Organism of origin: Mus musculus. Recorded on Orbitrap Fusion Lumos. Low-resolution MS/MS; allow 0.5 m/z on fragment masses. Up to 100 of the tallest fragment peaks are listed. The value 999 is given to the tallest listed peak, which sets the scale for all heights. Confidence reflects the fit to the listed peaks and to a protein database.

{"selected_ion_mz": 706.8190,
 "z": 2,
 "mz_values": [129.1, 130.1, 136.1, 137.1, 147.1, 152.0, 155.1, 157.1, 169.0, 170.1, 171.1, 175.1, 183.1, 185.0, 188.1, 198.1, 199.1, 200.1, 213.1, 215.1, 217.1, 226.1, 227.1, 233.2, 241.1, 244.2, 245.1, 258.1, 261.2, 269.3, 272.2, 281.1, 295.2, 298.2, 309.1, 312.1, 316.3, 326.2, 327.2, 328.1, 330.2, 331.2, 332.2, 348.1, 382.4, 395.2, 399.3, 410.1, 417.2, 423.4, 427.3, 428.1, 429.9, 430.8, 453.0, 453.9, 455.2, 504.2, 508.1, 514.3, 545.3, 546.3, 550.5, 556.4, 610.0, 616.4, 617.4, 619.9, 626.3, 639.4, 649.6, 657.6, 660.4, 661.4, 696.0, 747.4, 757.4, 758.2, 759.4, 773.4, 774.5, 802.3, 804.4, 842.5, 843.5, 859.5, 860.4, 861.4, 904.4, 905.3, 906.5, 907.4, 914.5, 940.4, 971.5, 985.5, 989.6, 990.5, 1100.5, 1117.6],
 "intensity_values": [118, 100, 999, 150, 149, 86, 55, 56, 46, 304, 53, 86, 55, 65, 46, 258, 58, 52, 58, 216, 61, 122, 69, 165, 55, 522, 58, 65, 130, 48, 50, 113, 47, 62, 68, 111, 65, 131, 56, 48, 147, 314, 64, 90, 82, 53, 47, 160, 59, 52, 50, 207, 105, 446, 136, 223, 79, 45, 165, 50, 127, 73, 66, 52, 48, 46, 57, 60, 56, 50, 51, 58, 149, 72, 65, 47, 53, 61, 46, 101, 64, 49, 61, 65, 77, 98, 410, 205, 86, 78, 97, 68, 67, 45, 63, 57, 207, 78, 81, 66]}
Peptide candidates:
1. GS[Phospho]AQESLDTISPK, probability 98%
Molecular formula: C55H94N15O26P; Error: +0.2 ppm; Intensity explained: 36%; Protein's organism: Mus musculus; Measured neutral mass: 1411.623 Da; Residues the ladder does not order: G1-A3, T9-I10
Identified fragments: 244.2 is y2+, 430.8 is y8++, 860.4 is y8+, 331.2 is y3+, 198.1 is b3-H3PO4+, 989.6 is y9+, 861.4 is y8+ isotope, 660.4 is y6+, 147.1 is y1+, 326.2 is b4-H3PO4+, 545.3 is y5+, 226.1 is y2-H2O+, 129.1 is y1-H2O+, 773.4 is y7+, 1100.5 is y10-NH3+, 455.2 is b5-H3PO4+, 990.5 is y9+ isotope, 843.5 is y8-NH3+, 661.4 is y6+ isotope, 1117.6 is y10+, 842.5 is y8-H2O+, 774.5 is y7+ isotope, 971.5 is y9-H2O+, 427.3 is y4-NH3+